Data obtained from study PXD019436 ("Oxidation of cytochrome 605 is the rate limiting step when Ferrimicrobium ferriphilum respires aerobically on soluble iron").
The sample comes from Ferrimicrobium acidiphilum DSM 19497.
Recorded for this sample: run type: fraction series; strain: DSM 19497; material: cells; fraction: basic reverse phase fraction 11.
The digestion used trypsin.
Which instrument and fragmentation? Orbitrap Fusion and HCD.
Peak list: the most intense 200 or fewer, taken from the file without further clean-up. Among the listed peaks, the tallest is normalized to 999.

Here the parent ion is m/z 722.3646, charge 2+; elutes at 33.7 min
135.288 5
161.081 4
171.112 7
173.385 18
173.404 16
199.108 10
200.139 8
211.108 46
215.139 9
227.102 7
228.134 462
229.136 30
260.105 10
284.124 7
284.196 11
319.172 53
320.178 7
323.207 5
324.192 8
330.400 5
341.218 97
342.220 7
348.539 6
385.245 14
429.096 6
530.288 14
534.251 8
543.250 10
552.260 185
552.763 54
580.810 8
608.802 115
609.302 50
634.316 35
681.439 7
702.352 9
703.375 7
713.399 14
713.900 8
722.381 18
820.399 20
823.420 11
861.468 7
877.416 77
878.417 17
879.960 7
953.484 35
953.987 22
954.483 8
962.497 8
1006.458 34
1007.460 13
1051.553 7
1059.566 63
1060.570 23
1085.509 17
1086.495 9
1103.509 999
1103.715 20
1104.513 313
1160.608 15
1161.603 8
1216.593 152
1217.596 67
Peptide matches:
1) VQIPEGWSLDGSR (99%)
Modified residues: none | Theoretical neutral mass: 1442.7154 Da | Mass error: -0.5 ppm | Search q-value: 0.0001 | Order taken from the database: V1-Q2, S8-D10, G11-R13
Fragment ions: y3 at 319.172 | y6 at 634.316 | y7 at 820.399 | y8 at 877.416 | y9 at 1006.458 | y10 at 1103.509 | y10^2 at 552.260 | y11 at 1216.593 | y11^2 at 608.802 | b2 at 228.134 | b3 at 341.218 | y10-H2O at 1085.509 | y10-H2O^2 at 543.250 | b2-NH3 at 211.108 | b3-H2O at 323.207 | b3-NH3 at 324.192 | a2 at 200.139 | int. PE-CO at 199.108 | int. PE at 227.102 | int. PEG at 284.124 | b2 iso1 at 229.136 | y3 iso1 at 320.178 | b3 iso1 at 342.220 | y10^2 iso1 at 552.763 | y11^2 iso1 at 609.302 | y8 iso1 at 878.417 | y9 iso1 at 1007.460 | y10 iso1 at 1104.513 | y11 iso1 at 1217.596